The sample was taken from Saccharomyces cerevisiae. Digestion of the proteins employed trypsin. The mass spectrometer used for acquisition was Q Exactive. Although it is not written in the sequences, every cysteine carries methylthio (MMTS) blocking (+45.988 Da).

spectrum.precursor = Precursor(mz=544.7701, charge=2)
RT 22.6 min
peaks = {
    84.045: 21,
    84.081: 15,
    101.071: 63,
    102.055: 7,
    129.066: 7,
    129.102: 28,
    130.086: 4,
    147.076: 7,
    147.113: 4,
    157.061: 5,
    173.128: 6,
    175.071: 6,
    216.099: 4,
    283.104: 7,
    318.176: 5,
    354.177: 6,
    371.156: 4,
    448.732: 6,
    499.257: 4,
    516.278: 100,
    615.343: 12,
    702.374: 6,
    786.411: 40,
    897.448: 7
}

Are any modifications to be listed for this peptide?
No.

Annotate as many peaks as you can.
516.278 y_5
101.071 imm Q
786.411 y_8
129.102 y_1-H2O
84.045 imm Q-NH3
84.081 imm K-NH3
615.343 y_6
147.076 a_2
897.448 y_9-NH3
175.071 b_2
448.732 y_9-H2O^2
318.176 y_3
157.061 b_2-H2O
147.113 y_1
216.099 internal-SQ
130.086 y_1-NH3

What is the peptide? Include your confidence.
{"SSQGNVPTGNK": "99%"}

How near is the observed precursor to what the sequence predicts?
With a calculated m/z of 544.7702, the error comes to -0.1 ppm.